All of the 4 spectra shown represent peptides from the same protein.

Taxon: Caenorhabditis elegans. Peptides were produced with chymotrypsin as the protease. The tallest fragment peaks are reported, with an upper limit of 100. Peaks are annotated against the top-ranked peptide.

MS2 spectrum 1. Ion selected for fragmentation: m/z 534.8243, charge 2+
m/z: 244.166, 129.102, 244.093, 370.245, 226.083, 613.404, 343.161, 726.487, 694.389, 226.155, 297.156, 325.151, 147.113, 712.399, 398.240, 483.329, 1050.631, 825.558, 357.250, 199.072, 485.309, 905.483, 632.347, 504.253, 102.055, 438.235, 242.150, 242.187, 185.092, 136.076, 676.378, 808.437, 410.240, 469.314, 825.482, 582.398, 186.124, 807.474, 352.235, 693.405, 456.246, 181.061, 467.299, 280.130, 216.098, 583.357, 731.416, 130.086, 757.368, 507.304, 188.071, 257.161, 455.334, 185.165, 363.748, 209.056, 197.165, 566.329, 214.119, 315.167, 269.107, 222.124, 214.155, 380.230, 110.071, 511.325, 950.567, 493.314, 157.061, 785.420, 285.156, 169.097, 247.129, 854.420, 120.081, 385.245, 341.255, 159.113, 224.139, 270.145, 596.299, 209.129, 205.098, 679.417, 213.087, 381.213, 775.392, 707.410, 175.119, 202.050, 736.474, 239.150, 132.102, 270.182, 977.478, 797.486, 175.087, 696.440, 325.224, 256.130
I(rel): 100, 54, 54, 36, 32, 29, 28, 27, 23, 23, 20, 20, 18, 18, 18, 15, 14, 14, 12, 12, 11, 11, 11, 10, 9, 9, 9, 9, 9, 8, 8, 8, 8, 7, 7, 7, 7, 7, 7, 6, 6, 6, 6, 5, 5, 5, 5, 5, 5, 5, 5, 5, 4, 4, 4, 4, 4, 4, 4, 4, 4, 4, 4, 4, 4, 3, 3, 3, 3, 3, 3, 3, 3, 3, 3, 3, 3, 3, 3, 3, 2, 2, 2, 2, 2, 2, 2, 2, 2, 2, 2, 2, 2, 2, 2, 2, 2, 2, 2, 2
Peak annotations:
- y2, 244.166
- y1-H2O, 129.102
- b2, 244.093
- IKQ internal, 370.245
- b2-H2O, 226.083
- y5, 613.404
- b3, 343.161
- y6, 726.487
- b6-H2O, 694.389
- y2-H2O, 226.155
- b3-H2O, 325.151
- y1, 147.113
- b6, 712.399
- IKQI internal, 483.329
- y7, 825.558
- y3, 357.250
- y4, 485.309
- a1, 102.055
- b4-H2O, 438.235
- QI internal, 242.150
- IK internal, 242.187
- VIKQ internal, 469.314
- b7, 825.482
- NV-CO internal, 186.124
- b7-H2O, 807.474
- b4, 456.246
- y4-H2O, 467.299
- a2, 216.098
- y1-NH3, 130.086
- KQ internal, 257.161
- y6(2+), 363.748
- b5-H2O, 566.329
- NV internal, 214.119
- a3, 315.167
- QI-CO internal, 214.155
- VIK internal, 341.255
- a7, 797.486
Possible identities:
1. ENVIKQIPK, 99%

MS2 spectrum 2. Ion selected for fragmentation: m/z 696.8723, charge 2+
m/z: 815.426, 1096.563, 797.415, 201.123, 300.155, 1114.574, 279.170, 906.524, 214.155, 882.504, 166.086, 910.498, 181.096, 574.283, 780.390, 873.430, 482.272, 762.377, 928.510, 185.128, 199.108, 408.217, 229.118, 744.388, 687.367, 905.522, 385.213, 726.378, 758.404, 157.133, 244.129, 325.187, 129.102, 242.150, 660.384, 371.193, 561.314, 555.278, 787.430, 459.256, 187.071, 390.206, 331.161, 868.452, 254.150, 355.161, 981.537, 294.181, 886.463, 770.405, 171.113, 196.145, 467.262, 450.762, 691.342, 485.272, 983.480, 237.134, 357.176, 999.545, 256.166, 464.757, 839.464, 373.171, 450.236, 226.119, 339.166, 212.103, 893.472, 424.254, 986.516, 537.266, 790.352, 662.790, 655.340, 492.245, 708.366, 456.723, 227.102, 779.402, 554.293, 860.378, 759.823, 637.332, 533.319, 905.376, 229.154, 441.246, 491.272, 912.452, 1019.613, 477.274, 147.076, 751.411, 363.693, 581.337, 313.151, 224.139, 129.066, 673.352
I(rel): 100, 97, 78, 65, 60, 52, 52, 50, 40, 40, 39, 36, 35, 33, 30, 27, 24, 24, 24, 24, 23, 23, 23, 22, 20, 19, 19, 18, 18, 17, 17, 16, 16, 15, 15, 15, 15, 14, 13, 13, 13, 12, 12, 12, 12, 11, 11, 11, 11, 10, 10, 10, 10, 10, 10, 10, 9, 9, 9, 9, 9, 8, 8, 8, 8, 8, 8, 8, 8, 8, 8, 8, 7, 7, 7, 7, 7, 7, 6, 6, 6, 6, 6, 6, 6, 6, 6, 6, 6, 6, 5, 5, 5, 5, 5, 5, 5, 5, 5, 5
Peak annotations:
- b8, 815.426
- b11-H2O, 1096.563
- b8-H2O, 797.415
- ID-CO internal, 201.123
- IAD internal, 300.155
- b11, 1114.574
- y2, 279.170
- a2, 214.155
- y1, 166.086
- b9-H2O, 910.498
- b9, 928.510
- AI internal, 185.128
- b8(2+), 408.217
- ID internal, 229.118
- b7, 744.388
- b7-H2O, 726.378
- AI-CO internal, 157.133
- DK internal, 244.129
- b2, 242.150
- AIAD internal, 371.193
- b5-NH3, 555.278
- a8, 787.430
- AD internal, 187.071
- DKS internal, 331.161
- b10-H2O, 981.537
- b4-H2O, 467.262
- b4, 485.272
- b3, 357.176
- b10, 999.545
- AAI internal, 256.166
- b9(2+), 464.757
- b3-H2O, 339.166
- b6-H2O, 655.340
- b5-H2O, 554.293
- b10-H2O(2+), 491.272
- b7-H2O(2+), 363.693
- DKS-H2O internal, 313.151
- b2-H2O, 224.139
- b6, 673.352
Possible identities:
1. QIDKSTAAIADLF, 99%

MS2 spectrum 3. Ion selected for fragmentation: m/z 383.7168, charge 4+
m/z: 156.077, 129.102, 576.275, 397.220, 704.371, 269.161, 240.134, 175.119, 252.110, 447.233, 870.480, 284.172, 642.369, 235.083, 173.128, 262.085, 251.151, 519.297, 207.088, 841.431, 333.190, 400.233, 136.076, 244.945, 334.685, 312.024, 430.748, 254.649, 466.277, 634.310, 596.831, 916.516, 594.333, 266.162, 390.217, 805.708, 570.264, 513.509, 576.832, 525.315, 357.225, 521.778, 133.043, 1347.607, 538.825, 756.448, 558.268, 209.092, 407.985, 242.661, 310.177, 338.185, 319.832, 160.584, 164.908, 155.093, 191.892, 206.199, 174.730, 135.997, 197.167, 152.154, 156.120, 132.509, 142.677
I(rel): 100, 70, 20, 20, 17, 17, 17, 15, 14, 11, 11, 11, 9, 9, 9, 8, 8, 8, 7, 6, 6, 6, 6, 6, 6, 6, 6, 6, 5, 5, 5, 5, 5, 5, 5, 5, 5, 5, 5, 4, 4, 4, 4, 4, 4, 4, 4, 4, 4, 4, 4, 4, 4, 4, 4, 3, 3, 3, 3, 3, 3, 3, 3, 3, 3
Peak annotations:
- y1, 156.077
- y4, 397.220
- y2, 269.161
- b2, 252.110
- b2-NH3, 235.083
- y2-H2O, 251.151
- KDR internal, 400.233
- b7-H2O(2+), 430.748
- y5-NH3(2+), 254.649
- b5-NH3, 634.310
- b10(2+), 596.831
- b6(2+), 390.217
- y10(2+), 576.832
- y5, 525.315
Possible identities:
1. HNKDRKVEKGAIH, 99%

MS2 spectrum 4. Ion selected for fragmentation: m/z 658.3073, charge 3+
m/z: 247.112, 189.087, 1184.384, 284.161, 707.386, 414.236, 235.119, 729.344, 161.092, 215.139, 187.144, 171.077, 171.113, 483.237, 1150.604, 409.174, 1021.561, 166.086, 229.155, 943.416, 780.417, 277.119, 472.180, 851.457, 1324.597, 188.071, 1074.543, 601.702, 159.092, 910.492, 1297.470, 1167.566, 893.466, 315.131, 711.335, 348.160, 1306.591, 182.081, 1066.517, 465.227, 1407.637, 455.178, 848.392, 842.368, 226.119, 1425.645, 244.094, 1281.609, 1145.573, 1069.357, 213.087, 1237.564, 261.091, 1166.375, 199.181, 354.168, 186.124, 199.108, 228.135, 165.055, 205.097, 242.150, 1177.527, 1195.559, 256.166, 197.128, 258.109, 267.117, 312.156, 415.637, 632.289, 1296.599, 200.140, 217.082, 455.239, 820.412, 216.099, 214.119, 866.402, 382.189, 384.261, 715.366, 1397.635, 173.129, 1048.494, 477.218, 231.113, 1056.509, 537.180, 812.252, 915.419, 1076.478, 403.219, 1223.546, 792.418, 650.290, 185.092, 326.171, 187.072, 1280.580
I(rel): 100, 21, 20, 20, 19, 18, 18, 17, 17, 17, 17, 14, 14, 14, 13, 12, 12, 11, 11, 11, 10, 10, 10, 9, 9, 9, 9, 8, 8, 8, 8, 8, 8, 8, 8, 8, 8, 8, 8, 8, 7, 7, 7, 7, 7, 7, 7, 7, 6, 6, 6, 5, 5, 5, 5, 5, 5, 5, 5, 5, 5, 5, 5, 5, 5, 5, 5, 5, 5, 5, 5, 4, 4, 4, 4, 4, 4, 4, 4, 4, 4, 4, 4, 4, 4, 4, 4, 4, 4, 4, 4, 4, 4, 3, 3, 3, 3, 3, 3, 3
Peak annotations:
- y2, 247.112
- b2, 189.087
- b3-H2O, 284.161
- y6, 729.344
- a2, 161.092
- b2-H2O, 171.077
- PHFT internal, 483.237
- b13-NH3, 1324.597
- y10, 1167.566
- y6-H2O, 711.335
- y3, 348.160
- y9, 1066.517
- y7-H2O, 848.392
- y11, 1281.609
- y5, 632.289
- y7, 866.402
- PHF internal, 382.189
- y4-H2O, 477.218
- b4, 403.219
Possible identities:
1. STITSSDNTSIHPHFTPM, 99%

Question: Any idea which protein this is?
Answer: Sas10 C-terminal domain-containing protein (CELE_T01B7.5, Q22046).

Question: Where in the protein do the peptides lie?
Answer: HNKDRKVEKGAIH (29-41), QIDKSTAAIADLF (124-136), ENVIKQIPK (192-200), STITSSDNTSIHPHFTPM (312-329).

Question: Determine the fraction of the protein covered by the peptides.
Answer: Sequence coverage: 53/407 residues, 13%.